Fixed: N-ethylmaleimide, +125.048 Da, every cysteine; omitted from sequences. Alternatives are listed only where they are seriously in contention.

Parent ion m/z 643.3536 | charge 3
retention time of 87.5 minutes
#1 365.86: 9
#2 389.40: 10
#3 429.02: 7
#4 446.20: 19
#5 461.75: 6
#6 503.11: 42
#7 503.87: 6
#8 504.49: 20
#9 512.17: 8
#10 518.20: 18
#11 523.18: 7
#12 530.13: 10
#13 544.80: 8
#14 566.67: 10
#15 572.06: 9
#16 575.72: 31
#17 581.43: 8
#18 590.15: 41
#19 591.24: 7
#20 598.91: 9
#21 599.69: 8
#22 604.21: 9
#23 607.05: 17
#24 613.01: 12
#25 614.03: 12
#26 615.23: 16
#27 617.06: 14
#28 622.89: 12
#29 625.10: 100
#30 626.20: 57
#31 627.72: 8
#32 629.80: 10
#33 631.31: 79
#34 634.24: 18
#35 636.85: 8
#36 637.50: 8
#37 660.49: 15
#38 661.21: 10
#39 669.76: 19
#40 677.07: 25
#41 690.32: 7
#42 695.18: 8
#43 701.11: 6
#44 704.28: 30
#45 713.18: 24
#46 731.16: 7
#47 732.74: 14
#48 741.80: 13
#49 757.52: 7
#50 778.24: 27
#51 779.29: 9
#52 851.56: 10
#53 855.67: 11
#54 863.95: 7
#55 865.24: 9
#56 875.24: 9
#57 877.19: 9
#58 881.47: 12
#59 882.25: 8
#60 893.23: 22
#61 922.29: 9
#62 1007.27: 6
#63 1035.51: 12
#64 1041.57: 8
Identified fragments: {"503.11": "y5+", "590.15": "y6+", "575.72": "y12++ or b11++", "704.28": "b14-H2O++", "778.24": "y8+", "677.07": "y7+", "713.18": "b14++", "893.23": "y9+", "446.20": "y4+", "669.76": "b13++", "518.20": "b10++", "732.74": "b15-H2O++", "741.80": "b15++", "1035.51": "b10+", "566.67": "b11-H2O++ or y12-H2O++", "779.29": "y8+ 13C", "922.29": "b9+", "429.02": "y4-NH3+", "523.18": "y11-H2O++", "591.24": "y6+ 13C", "757.52": "y15++", "461.75": "b9++"}
Rank 1: TSILHLISGIDTSSGGTIR (confidence 99%)
Monoisotopic mass: 1927.0375 Da
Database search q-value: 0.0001
Observed mass: 1927.039 Da
Order not fixed by the main ion series: T1-L4, H5-G9, G16-R19

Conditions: Digestion of the proteins employed trypsin. Tandem mass spectra were obtained on Orbitrap Fusion Lumos by means of CID fragmentation. Fragment masses are of low resolution, good to about 0.5 m/z.